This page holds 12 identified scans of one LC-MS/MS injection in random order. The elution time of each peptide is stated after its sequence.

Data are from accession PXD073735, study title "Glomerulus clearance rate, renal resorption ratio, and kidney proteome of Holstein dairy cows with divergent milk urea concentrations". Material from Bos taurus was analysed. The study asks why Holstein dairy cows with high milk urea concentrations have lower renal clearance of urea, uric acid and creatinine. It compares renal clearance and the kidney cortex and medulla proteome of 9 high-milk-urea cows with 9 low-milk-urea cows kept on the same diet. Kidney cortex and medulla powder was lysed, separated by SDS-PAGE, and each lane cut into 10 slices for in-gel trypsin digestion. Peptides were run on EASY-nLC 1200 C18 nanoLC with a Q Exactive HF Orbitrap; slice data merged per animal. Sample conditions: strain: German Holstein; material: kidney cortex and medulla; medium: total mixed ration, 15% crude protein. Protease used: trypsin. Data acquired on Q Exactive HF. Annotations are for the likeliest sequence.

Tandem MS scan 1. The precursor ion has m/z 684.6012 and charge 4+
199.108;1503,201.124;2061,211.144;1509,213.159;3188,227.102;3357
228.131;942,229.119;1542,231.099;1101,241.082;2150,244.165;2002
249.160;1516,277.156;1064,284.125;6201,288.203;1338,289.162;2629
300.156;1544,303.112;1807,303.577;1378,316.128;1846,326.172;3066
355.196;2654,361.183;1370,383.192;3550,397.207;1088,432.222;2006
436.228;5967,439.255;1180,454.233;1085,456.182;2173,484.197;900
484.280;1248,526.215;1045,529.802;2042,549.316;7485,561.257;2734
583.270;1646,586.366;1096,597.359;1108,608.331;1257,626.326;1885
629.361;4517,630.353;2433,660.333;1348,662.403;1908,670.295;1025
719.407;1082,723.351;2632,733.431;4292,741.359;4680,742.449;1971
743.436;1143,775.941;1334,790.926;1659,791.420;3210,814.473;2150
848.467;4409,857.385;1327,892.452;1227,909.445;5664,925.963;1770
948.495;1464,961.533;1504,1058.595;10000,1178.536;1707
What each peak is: y3 +GGR 289.162; y4 +F 436.228; y5 +I 549.316; y6 +I 662.403; y7 +A 733.431; y8 +D 848.467; y9 +I 961.533; y10 +P 1058.595; y10++ 529.802; b2 +QC[Propionamide] 303.112; b5 +PII 626.326; b6 +D 741.359; b8 +PA 909.445; b5-H2O 608.331; b6-H2O 723.351; DPA internal 284.125; IDA internal 300.156; IDP internal 326.172; PEGV internal 383.192; IDPA internal 397.207; PIID internal 439.255
Candidate: QC[Propionamide]PIIDPAWEAPEGVPIDAIIFGGR (almost certain)
RT (min): 85.3

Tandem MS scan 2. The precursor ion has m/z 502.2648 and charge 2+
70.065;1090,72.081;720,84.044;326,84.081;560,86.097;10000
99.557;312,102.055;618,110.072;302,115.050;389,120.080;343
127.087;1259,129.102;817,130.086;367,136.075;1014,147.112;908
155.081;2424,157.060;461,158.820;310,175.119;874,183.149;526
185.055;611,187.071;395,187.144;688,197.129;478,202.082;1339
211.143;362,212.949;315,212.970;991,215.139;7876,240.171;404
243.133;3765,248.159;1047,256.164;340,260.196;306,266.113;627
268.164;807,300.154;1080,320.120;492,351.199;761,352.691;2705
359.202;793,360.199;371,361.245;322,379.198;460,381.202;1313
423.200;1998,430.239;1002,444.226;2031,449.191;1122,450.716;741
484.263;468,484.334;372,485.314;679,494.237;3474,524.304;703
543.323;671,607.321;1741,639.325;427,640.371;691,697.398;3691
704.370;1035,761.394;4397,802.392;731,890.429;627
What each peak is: y1 +R 175.119; y3 +TM[Oxidation] 423.200; y4 +A 494.237; y5 +L 607.321; y6 +P 704.370; y6++ 352.691; y7 +G 761.394; y7++ 381.202; y8 +E 890.429; b2 +LE 243.133; b3 +G 300.154; y3-CH4SO 359.202; y4-CH4SO 430.239; y5-CH4SO 543.323; y6-CH4SO 640.371; y7-CH4SO 697.398; b4-H2O 379.198; a2 215.139; GP-CO internal 127.087; GP internal 155.081; PL-CO internal 183.149; EG internal 187.071; PL internal 211.143; GPL internal 268.164; imm(P) 70.065; imm(E-H2O) 84.044; imm(L/I) 86.097; imm(E) 102.055
Candidate: LEGPLATM[Oxidation]R (almost certain)
RT (min): 34.6

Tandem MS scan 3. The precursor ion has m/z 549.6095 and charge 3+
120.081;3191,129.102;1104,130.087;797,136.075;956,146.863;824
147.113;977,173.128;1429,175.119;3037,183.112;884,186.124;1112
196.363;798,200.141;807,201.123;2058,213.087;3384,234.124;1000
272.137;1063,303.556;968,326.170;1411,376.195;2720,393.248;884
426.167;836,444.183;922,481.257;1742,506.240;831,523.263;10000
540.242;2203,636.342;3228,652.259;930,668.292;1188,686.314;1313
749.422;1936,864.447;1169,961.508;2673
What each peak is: y1 +R 175.119; y3 +SN 376.195; y4 +F 523.263; y5 +I 636.342; y6 +L 749.422; y7 +D 864.447; y8 +P 961.508; y8++ 481.257; b4 444.183; b6 +IE 686.314; y2-NH3 272.137; y4-NH3 506.240; b4-H2O 426.167; b5-NH3 540.242; b6-H2O 668.292; PD internal 213.087; PDL internal 326.170; imm(F) 120.081
Candidate: QNSNIEPDLIFSNR (almost certain)
RT (min): 64.3

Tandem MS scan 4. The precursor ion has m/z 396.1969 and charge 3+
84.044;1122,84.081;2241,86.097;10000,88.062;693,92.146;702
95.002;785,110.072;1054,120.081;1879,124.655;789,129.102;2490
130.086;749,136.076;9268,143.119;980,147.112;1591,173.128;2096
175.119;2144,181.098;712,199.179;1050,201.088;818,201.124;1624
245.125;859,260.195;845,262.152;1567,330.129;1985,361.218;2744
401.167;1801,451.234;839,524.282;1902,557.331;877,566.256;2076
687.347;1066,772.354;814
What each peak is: y1 +R 175.119; y1++ 88.062; y2 +S 262.152; y3 +V 361.218; y4 +Y 524.282; y5 +Y 687.347; b3 +DDV 330.129; b4 +A 401.167; y2-NH3 245.125; imm(Y) 136.076
Candidate: DDVAVYYVSR (almost certain)
RT (min): 49.2

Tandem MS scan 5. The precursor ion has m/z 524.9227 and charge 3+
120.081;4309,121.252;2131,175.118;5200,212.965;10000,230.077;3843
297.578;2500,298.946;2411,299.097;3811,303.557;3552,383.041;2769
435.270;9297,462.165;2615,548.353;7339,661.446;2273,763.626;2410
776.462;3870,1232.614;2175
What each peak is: y1 +R 175.118; y3 +FI 435.270; y4 +L 548.353; y6 +DL 776.462; b2 +ND 230.077; b3-H2O 299.097; b4-H2O 462.165; imm(F) 120.081
Candidate: NDSYSTEDLLFIR (almost certain)
RT (min): 75.8

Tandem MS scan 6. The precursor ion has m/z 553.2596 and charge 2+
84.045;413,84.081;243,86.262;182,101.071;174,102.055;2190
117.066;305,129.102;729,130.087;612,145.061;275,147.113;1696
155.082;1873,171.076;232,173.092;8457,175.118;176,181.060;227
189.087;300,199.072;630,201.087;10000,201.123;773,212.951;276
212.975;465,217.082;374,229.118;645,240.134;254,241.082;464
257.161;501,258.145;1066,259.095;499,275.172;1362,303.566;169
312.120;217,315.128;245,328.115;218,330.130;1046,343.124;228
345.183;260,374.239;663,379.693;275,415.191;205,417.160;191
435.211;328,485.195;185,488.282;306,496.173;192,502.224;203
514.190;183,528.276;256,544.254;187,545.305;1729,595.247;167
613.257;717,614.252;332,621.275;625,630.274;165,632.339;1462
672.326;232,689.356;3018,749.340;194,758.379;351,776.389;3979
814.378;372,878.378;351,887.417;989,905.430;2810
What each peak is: y1 +K 147.113; y2 +Q 275.172; y3 +V 374.239; y4 +N 488.282; y5 +G 545.305; y6 +S 632.339; y7 +G 689.356; y7++ 345.183; y8 +S 776.389; y9 +E 905.430; b2 +AE 201.087; b3 +E 330.130; b4 +S 417.160; y1-H2O 129.102; y1-NH3 130.087; y2-H2O 257.161; y2-NH3 258.145; y5-NH3 528.276; y7-NH3 672.326; y8-H2O 758.379; y8-H2O++ 379.693; y9-H2O 887.417; b3-H2O 312.120; a2 173.092; precursor-H2O++ 544.254; SG-CO internal 117.066; SG internal 145.061; ES-CO internal 189.087; ES-H2O internal 199.072; ES internal 217.082; imm(E-H2O) 84.045; imm(K-NH3) 84.081; imm(Q) 101.071; imm(E) 102.055
Candidate: AEESGSGNVQK (almost certain)
RT (min): 8.2

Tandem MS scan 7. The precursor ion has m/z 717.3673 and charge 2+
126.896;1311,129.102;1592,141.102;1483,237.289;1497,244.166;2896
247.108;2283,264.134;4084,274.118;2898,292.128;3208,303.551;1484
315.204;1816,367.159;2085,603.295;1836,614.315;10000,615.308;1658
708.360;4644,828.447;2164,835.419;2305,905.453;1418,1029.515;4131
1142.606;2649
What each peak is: y2 +PK 244.166; y3 +A 315.204; y6 +PSD 614.315; y8 +TL 828.447; y10 +SN 1029.515; y11 +I 1142.606; b2 +QY 292.128; y1-H2O 129.102; b2-H2O 274.118; a2 264.134; precursor-H2O++ 708.360
Candidate: QYISNTLPSDAPK (almost certain)
RT (min): 40.8

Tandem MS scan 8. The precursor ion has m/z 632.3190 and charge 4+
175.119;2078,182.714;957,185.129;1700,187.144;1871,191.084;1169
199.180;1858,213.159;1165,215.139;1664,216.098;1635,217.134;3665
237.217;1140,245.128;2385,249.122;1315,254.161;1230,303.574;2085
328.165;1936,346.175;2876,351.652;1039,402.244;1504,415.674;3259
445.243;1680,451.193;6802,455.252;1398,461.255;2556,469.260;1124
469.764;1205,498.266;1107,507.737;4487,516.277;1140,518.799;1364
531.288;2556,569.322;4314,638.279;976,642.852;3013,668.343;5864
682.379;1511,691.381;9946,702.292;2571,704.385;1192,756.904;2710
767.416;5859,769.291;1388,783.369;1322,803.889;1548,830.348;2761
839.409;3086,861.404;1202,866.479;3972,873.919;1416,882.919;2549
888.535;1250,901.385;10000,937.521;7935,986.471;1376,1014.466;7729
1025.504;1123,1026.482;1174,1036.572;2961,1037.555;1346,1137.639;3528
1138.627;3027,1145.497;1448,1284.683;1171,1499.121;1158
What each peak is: y1 +R 175.119; y3 +VQ 402.244; y4 +E 531.288; y5 +H 668.343; y6 +V 767.416; y7 +V 866.479; y8 +A 937.521; y8++ 469.260; y9 +V 1036.572; y9++ 518.799; y10 +T 1137.639; y10++ 569.322; y11 +F 1284.683; y11++ 642.852; y12++ +P 691.381; y12+++ 461.255; y13++ +M 756.904; b2 +RP 254.161; b6 702.292; b6++ 351.652; b7 +Q 830.348; b7++ 415.674; b8 +A 901.385; b8++ 451.193; b9 +L 1014.466; b9++ 507.737; b10 +M 1145.497; y12-H2O++ 682.379; a9 986.471; AL internal 185.129; PF-CO internal 217.134; PF internal 245.128; FT internal 249.122; PFT-H2O internal 328.165; PFT internal 346.175; PFTV internal 445.243; PFTVA internal 516.277; y8++ isotope 469.764
Candidate: RPEM[Oxidation]GDQALMPFTVAVVHEVQR (almost certain)
RT (min): 81.5

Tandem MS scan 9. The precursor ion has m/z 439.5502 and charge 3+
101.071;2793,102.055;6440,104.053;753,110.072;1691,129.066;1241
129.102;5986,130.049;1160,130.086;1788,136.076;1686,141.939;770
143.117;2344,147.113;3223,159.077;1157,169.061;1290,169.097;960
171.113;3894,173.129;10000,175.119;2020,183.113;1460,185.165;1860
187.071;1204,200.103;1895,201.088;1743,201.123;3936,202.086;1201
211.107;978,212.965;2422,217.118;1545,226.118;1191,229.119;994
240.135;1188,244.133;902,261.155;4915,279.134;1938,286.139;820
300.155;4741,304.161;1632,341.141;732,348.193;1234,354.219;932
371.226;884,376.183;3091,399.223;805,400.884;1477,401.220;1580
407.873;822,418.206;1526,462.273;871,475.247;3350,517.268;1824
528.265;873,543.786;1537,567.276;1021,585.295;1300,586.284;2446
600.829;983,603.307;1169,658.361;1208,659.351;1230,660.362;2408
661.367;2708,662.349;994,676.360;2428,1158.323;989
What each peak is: y1 +K 147.113; y2 +N 261.155; y3 +D 376.183; y4 +V 475.247; y5 +Q 603.307; b2 +VA 171.113; b3 +E 300.155; b4 +V 399.223; b5 +E 528.265; b6 +G 585.295; y1-H2O 129.102; y1-NH3 130.086; y2-NH3 244.133; y5-NH3 586.284; b6-H2O 567.276; a2 143.117; a4 371.226; VEG internal 286.139; imm(Q) 101.071; imm(E) 102.055
Candidate: VAEVEGEQVDNK (almost certain)
RT (min): 22.8

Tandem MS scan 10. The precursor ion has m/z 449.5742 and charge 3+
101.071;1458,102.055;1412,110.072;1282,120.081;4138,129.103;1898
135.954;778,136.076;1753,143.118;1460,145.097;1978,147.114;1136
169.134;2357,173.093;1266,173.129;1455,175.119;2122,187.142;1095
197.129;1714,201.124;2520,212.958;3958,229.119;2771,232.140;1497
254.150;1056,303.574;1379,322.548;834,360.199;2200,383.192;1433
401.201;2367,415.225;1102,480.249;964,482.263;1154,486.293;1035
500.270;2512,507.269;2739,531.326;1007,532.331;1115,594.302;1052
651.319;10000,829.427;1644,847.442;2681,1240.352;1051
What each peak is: y1 +R 175.119; y2 +G 232.140; y3 +Q 360.199; y4 +F 507.269; y5 +S 594.302; y6 +G 651.319; y8 +PV 847.442; b2 +AT 173.093; b4 +VE 401.201; b5 +V 500.270; y8-H2O 829.427; y8-H2O++ 415.225; b3-H2O 254.150; b4-H2O 383.192; b5-H2O 482.263; a2 145.097; VP-CO internal 169.134; TV-CO internal 173.129; VP internal 197.129; TV internal 201.124; VE internal 229.119; imm(Q) 101.071; imm(E) 102.055; imm(F) 120.081
Candidate: ATVEVPVGSFQGR (almost certain)
RT (min): 51.8

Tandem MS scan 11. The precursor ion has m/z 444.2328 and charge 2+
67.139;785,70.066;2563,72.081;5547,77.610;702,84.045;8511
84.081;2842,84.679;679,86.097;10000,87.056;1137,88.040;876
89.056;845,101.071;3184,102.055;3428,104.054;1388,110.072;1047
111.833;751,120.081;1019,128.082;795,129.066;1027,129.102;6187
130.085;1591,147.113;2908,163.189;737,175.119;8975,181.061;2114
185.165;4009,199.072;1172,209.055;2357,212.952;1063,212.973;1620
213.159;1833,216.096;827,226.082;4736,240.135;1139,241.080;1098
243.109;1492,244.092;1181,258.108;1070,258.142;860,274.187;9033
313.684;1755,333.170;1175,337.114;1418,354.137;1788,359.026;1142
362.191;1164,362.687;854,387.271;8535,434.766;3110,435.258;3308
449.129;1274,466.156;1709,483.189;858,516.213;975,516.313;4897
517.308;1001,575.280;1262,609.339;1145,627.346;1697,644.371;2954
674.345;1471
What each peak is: y1 +R 175.119; y2 +V 274.187; y3 +L 387.271; y4 +E 516.313; y5 +Q 644.371; b2 +EN 244.092; y5-NH3 627.346; y5-H2O++ 313.684; b2-H2O 226.082; b3-H2O 354.137; a1 102.055; a2 216.096; LV-CO internal 185.165; LV internal 213.159; NQ internal 243.109; QE internal 258.108; imm(V) 72.081; imm(E-H2O) 84.045; imm(L/I) 86.097; imm(N) 87.056; imm(Q) 101.071
Candidate: ENQELVR (highly likely)
RT (min): 19.0

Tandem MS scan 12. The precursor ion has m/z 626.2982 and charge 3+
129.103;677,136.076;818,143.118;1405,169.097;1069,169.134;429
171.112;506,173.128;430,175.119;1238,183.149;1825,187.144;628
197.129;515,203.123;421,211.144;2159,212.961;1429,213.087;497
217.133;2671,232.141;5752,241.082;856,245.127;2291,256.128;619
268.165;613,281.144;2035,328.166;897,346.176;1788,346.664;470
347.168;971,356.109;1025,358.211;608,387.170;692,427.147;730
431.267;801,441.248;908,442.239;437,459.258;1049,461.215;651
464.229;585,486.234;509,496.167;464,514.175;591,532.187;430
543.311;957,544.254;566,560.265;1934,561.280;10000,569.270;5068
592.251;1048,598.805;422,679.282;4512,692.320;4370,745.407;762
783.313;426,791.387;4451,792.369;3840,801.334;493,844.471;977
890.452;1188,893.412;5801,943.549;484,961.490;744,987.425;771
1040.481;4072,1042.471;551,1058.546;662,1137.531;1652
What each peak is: y1 +R 175.119; y2 +G 232.141; y4 +TM 464.229; y5 +P 561.280; y5++ 281.144; y6 +M 692.320; y6++ 346.664; y7 +V 791.387; y8 +V 890.452; y9 +A 961.490; y10 +P 1058.546; b5 532.187; b10 987.425; y5-NH3 544.254; b2-H2O 241.082; b3-H2O 356.109; b4-H2O 427.147; b5-H2O 514.175; SPA internal 256.128; PAV internal 268.165; VMP internal 328.166; PTMG internal 387.170
Candidate: EEDASLSSPAVVMPTMGR (almost certain)
RT (min): 65.6